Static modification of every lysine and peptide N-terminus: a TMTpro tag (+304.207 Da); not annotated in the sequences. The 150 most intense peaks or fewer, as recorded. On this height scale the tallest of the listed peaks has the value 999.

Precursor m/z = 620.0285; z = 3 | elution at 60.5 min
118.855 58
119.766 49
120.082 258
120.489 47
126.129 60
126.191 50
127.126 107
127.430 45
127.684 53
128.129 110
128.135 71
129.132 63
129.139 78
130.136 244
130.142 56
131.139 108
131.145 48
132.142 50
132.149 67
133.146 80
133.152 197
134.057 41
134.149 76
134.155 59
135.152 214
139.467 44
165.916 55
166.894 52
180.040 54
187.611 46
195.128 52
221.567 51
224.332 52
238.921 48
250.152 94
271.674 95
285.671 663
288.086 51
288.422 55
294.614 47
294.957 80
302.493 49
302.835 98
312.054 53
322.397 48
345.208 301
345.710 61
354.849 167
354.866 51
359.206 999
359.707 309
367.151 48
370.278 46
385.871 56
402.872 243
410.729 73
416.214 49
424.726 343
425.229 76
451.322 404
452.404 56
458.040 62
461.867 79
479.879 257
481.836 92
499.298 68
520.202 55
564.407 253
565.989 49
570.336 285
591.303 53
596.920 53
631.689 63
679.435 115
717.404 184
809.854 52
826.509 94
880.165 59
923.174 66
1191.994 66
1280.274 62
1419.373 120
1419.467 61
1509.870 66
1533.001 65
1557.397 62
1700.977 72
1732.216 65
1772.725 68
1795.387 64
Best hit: HGAFMLAFDLK
Confidence: 0.99
Next best: none in contention
Precursor error: +9.1 ppm
Explained intensity: 58%
Bonds covered: 8 of 10
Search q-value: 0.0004
Marked peaks: 359.21 b4²⁺, 285.67 b3²⁺, 451.32 y1, 424.73 b5²⁺, 359.71 b4²⁺ M+1, 570.34 b3, 120.08 F immonium, 564.41 y2, 130.14 reporter, 135.15 reporter, 133.15 reporter, 717.40 b4, 679.44 y3, 128.13 reporter, 131.14 reporter, 127.13 reporter, 250.15 b2²⁺, 826.51 y4, 133.15 reporter, 129.14 reporter, 134.15 reporter, 425.23 b5²⁺ M+1, 128.14 reporter, 499.30 b2, 132.15 reporter, 129.13 reporter, 126.13 reporter, 134.16 reporter, 130.14 reporter, 132.14 reporter, 131.15 reporter

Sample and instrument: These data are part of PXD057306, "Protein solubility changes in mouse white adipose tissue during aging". Material from Mus musculus was analysed. Experimental condition: run type: fraction series; material: white adipose tissue; fraction: basic pH reverse phase fraction 12. Enzyme used for proteolysis: trypsin. The peptide ions were fragmented by HCD; the mass spectrometer was Q Exactive HF.